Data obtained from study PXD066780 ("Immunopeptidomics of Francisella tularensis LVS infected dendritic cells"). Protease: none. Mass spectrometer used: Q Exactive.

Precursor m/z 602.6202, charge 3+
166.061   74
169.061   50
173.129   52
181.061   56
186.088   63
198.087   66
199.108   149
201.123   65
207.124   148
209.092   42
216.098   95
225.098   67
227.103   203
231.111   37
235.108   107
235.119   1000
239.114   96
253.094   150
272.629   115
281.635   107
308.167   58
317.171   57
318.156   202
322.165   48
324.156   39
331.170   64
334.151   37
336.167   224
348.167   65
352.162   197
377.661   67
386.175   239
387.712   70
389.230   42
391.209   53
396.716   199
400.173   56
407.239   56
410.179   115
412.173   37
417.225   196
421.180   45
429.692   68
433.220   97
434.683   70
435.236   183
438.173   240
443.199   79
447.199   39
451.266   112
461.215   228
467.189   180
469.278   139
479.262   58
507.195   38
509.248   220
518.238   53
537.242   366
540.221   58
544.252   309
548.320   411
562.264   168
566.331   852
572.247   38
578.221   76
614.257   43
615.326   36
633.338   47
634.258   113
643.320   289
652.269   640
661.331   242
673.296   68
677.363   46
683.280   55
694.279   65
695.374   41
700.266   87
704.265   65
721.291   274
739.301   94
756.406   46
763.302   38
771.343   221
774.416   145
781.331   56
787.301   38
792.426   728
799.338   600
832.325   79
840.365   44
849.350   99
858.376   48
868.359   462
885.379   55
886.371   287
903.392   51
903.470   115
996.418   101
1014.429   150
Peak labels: {"y_4": 469.278, "y_5": 566.331, "y_6": 695.374, "y_7": 792.426, "y_7²⁺": 396.716, "b_2": 186.088, "b_4": 438.173, "b_5": 537.242, "b_6": 652.269, "b_7": 799.338, "b_7²⁺": 400.173, "b_8": 886.371, "b_9": 1014.429, "y_4-H2O": 451.266, "y_5-H2O": 548.320, "y_6-H2O": 677.363, "y_7-H2O": 774.416, "y_7-H2O²⁺": 387.712, "b_2-NH3": 169.061, "b_6-H2O": 634.258, "b_7-H2O": 781.331, "b_8-H2O": 868.359, "b_8-H2O²⁺": 434.683, "b_9-H2O": 996.418, "a_4": 410.179, "a_5": 509.248, "a_7": 771.343, "a_8": 858.376, "internal TV-CO": 173.129, "internal SQ-H2O": 198.087, "internal PE-CO": 199.108, "internal TV": 201.123, "internal PH-CO": 207.124, "internal PE-H2O": 209.092, "internal SQ": 216.098, "internal DH-CO": 225.098, "internal PE": 227.103, "internal FS": 235.108, "internal PH": 235.119, "internal HT": 239.114, "internal DH": 253.094, "internal PHT-H2O": 318.156, "internal PEP": 324.156, "internal PHT": 336.167, "internal DHV": 352.162, "internal PHTV": 435.236, "internal PEPH": 461.215, "internal DHVD": 467.189, "internal PEPHT": 562.264, "internal PEPHTV": 661.331}
Peptide: GQDHVDFSQPEPHTVL
Confidence: 99%
Runners-up: -
Formula: C79H116N22O27; Theoretical neutral mass: 1804.8380 Da; Matched intensity: 72%; Bond coverage: 10 of 15; Species: Mus musculus; Measured neutral mass: 1804.839 Da; Order taken from the database: G1-Q2, D3-H4, H13-L16